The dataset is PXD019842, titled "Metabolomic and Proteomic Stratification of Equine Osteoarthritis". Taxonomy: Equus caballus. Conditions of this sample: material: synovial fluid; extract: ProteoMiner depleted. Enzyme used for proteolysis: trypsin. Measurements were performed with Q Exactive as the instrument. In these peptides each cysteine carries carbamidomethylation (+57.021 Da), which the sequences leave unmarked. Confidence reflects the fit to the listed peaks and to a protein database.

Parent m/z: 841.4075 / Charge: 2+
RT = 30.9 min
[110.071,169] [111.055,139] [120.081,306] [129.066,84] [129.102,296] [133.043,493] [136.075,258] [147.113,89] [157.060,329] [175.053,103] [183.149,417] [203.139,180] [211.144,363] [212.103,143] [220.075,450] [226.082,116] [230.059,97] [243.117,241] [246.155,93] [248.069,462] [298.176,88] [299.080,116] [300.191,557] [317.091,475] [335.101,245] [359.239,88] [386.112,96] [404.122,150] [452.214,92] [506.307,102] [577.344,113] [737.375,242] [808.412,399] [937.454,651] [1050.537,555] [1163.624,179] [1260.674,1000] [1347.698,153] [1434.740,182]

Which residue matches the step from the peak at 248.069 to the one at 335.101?
Measured gap 87.032 versus residue mass 87.032: a match to serine (S).

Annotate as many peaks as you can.
y2+ 246.155 | y3+ 359.239 | y4+ 506.307 | y5+ 577.344 | y6+ 737.375 | y7+ 808.412 | y8+ 937.454 | y9+ 1050.537 | y10+ 1163.624 | y11+ 1260.674 | y12+ 1347.698 | y13+ 1434.740 | b2+ 248.069 | b3+ 335.101 | b2-H2O+ 230.059 | b3-H2O+ 317.091 | b4-H2O+ 404.122 | a1+ 133.043 | a2+ 220.075 | int PL-CO 183.149 | int PL 211.144 | int SPL 298.176 | imm(F) 120.081

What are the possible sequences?
CSSSPLLEACAFLRA, 99%

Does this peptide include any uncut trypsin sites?
The missed-cleavage count is 1, with no cut after R14.

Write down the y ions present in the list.
y2, y3, y4, y5, y6, y7, y8, y9, y10, y11, y12 and y13.